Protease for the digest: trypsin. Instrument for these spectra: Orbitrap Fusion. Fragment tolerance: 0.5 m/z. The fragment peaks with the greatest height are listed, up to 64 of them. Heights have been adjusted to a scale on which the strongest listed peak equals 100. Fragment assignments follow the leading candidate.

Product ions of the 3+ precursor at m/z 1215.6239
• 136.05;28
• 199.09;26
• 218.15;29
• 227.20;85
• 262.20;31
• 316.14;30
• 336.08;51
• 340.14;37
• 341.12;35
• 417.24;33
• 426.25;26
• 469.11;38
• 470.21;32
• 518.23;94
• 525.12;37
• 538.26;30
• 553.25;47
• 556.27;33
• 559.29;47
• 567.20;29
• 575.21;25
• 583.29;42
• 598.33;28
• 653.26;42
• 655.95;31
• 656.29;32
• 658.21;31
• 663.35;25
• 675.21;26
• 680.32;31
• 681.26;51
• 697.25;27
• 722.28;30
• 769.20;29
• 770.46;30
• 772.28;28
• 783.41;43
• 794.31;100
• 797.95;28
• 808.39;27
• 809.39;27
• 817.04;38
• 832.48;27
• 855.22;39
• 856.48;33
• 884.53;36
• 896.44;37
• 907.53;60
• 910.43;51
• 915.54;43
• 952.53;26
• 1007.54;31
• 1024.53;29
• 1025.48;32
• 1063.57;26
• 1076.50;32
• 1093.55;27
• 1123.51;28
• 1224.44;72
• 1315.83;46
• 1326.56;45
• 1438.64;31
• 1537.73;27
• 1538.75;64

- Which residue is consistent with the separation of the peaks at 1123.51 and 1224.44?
  A difference of 100.93 is observed; it matches threonine (T), residue mass 101.05.

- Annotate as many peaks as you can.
  218.15 (y2); 518.23 (y4); 681.26 (y5); 794.31 (y6); 1024.53 (y8); 1123.51 (y9); 1224.44 (y10); 1438.64 (y12); 1537.73 (y13); 769.20 (y13++); 1326.56 (y23++); 227.20 (b2); 680.32 (b6); 809.39 (b7); 896.44 (b8); 1076.50 (b10-H2O); 199.09 (a2); 136.05 (immonium Y)

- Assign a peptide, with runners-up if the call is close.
  IINPIEESPTVTQELSENIVLTTVDDLYNWAK (99%)

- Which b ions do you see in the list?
  b2, b6, b7 and b8.

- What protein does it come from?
  NAD(P)H-quinone oxidoreductase subunit K (ndhK, Q10YT4), residues 11 to 42.

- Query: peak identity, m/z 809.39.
  The ion at m/z 809.39 is b7, corresponding to the first 7 residues (IINPIEE), charge 1+.